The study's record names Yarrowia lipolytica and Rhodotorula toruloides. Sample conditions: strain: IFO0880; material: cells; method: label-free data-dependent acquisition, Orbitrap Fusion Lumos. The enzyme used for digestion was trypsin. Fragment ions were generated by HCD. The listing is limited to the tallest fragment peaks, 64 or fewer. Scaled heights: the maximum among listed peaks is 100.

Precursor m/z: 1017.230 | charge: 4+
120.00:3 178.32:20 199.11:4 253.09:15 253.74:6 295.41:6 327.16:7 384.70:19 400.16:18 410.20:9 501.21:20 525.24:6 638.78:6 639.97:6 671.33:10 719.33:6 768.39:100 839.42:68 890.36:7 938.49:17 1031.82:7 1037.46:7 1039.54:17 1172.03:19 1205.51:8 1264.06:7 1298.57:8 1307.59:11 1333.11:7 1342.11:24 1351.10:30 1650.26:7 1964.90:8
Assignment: DHFTPYELSDASYLSTHPPPSPSSSPTQTVAPPSENPK
Reliability: good
Lower-ranked matches: nothing close
PTMs: none
Calculated monoisotopic mass: 4064.8916 Da
Matched intensity: 81%
Cleavages seen: 15 of 37
Residues the ladder does not order: D1-H2, P5-E7, L8-D10, S12-S21, P22-S23, P26-Q28, P33-K38
Annotation:
120.00 3 ?
178.32 20 ?
199.11 4 int(TP)
253.09 15 b2
253.74 6 ?
295.41 6 ?
327.16 7 y6-H2O^2+
384.70 19 y7^2+
400.16 18 b3
410.20 9 ?
501.21 20 b4
525.24 6 ?
638.78 6 b11^2+
639.97 6 ?
671.33 10 y6
719.33 6 ?
768.39 100 y7
839.42 68 y8
890.36 7 b7
938.49 17 y9
1031.82 7 ?
1037.46 7 ?
1039.54 17 y10
1172.03 19 b21^2+
1205.51 8 b10
1264.06 7 b23^2+
1298.57 8 b24-H2O^2+
1307.59 11 b24^2+
1333.11 7 ?
1342.11 24 b25-H2O^2+
1351.10 30 b25^2+
1650.26 7 ?
1964.90 8 ?